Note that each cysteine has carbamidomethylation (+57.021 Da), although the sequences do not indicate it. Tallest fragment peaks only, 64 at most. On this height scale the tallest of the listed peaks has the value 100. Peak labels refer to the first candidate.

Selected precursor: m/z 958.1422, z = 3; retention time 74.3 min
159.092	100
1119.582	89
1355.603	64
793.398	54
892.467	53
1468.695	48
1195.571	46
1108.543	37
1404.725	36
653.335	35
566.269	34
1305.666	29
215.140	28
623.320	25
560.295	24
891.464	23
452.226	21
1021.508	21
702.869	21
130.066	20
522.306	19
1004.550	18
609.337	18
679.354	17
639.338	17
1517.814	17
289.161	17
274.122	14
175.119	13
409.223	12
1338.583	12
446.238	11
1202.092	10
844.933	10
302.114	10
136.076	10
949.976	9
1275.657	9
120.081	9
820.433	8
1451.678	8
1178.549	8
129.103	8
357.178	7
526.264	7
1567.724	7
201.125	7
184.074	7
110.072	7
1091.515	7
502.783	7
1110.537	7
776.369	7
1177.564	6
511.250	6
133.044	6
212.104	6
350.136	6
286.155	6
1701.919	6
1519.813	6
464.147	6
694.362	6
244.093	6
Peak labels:
ion	m/z
y1 +R	175.119
y2 +N	289.161
y3 +Y	452.226
y4 +N	566.269
y5 +L	679.354
y6 +N	793.398
y7 +V	892.467
y8 +E	1021.508
y9 +S	1108.543
y10 +S	1195.571
y11 +C	1355.603
y12 +I	1468.695
b4	409.223
b5 +I	522.306
b6 +S	609.337
b8 +PN	820.433
b9 +A	891.464
b9(2+)	446.238
b10 +L	1004.550
b10(2+)	502.783
b11 +D	1119.582
b11(2+)	560.295
b12 +W	1305.666
b12(2+)	653.335
b13 +V	1404.725
b13(2+)	702.869
b14 +I	1517.814
y6-NH3	776.369
y9-NH3	1091.515
y10-H2O	1177.564
y10-NH3	1178.549
y11-NH3	1338.583
b13-NH3(2+)	694.362
b22-H2O(2+)	1202.092
internal IS	201.125
internal PN	212.104
internal IC	274.122
internal WV	286.155
internal DW	302.114
internal CSSE	464.147
internal PNALD	511.250
immonium H	110.072
immonium C(cam)	133.044
immonium Y	136.076
immonium W	159.092
Candidate peptides:
1. SALHISPNALDWVICSSEVNLNYNR [99%]
Intensity explained: 84%
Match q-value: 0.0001
Protein: Carboxypeptidase (ctsa, Q6PHJ3)
Protein positions: 340-364
Organism: Danio rerio
Measured neutral mass: 2871.405 Da

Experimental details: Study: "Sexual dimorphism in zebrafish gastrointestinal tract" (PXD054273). Material from Danio rerio was analysed. Protease: trypsin. Instrument used: Q Exactive HF. Fragmentation used: HCD.